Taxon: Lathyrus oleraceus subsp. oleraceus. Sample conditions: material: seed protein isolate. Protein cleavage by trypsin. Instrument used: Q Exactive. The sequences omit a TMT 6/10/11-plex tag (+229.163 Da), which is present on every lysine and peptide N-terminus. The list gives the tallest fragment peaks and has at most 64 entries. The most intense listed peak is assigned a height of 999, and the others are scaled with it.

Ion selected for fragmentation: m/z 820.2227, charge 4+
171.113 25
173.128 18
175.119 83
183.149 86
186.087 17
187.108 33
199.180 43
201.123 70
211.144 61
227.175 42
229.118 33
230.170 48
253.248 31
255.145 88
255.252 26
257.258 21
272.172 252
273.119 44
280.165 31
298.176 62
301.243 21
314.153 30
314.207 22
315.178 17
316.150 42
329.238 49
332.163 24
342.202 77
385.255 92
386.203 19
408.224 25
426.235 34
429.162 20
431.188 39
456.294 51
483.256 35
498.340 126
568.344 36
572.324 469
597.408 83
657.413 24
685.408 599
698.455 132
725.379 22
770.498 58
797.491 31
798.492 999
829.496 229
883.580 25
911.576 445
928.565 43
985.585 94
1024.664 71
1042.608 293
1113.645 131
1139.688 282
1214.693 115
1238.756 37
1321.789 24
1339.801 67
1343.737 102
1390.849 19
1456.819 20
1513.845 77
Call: VQDLLLLDVTPLSQGLETAGGVMTVLIPR
Certainty: very strong
PTMs: only the fixed ones; Formula: C144[13C]4H254N35[15N]O44S; Theoretical neutral mass: 3276.8570 Da; Matched intensity: 94%; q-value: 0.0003; Neutral mass: 3276.862 Da; Residues whose order the peaks leave open: Q2-D3, P11-Q14
Peaks accounted for: 171.113 is internal GL; 173.128 is internal VT-CO; 175.119 is y1; 183.149 is internal PL-CO; 186.087 is internal QG; 199.180 is internal LL-CO; 201.123 is internal VT; 211.144 is internal PL; 227.175 is internal LL; 229.118 is internal DL; 230.170 is whole tag; 255.145 is y2-NH3; 272.172 is y2; 273.119 is internal SQG; 280.165 is internal VTP-H2O; 298.176 is internal VTP; 301.243 is a1; 314.153 is internal VMT-H2O; 314.207 is internal TVL; 316.150 is internal DVT; 329.238 is b1; 332.163 is internal VMT; 342.202 is internal DLL; 385.255 is y3; 386.203 is internal LSQG; 426.235 is internal PLSQ; 483.256 is internal PLSQG; 498.340 is y4; 572.324 is b3; 597.408 is y5; 657.413 is a4; 685.408 is b4; 698.455 is y6; 770.498 is a5; 798.492 is b5; 829.496 is y7; 883.580 is a6; 911.576 is b6; 928.565 is y8; 985.585 is y9; 1024.664 is b7; 1042.608 is y10; 1113.645 is y11; 1139.688 is b8; 1214.693 is y12; 1238.756 is b9; 1321.789 is b10-H2O; 1339.801 is b10; 1343.737 is y13; 1456.819 is y14; 1513.845 is y15